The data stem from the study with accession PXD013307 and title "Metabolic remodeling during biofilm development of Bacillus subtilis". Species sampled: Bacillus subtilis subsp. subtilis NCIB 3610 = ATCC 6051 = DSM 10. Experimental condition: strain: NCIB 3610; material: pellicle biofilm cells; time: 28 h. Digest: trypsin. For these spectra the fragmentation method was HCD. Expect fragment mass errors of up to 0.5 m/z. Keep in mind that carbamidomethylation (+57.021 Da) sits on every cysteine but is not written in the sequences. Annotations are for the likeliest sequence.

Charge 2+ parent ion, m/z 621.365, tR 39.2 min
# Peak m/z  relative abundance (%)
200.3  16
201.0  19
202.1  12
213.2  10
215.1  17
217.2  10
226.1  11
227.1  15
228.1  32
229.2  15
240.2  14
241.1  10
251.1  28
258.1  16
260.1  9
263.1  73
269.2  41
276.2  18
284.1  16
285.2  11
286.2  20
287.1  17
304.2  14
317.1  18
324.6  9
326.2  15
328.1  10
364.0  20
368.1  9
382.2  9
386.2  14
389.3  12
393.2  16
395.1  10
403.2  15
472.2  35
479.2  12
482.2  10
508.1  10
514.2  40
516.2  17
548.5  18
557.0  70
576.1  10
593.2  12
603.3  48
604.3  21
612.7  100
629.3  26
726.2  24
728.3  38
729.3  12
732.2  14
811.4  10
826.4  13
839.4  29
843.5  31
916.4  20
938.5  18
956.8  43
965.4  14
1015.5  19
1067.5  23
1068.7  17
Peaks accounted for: y(2) = 304.2, y(3) = 403.2, y(4) = 516.2, y(5) = 629.3, y(6) = 728.3, y(7) = 843.5, y(8) = 956.8, y(9)^2 = 557.0, b(2) = 286.2, b(4) = 514.2, b(6) = 726.2, b(7) = 839.4, b(8) = 938.5, b(9) = 1067.5, y(3)-17 = 386.2, b(2)-17 = 269.2, b(3)-17 = 382.2, a(2) = 258.1, precursor-18^2 = 612.7, y(6) 13C = 729.3, b(9) 13C = 1068.7
Peptide: ERLDVLLVER
Probability correct: 99%
Mods: none; Molecular formula: C54H96N16O17; Taxon: Bacillus subtilis; Neutral mass: 1240.715 Da; Residues the ladder does not order: none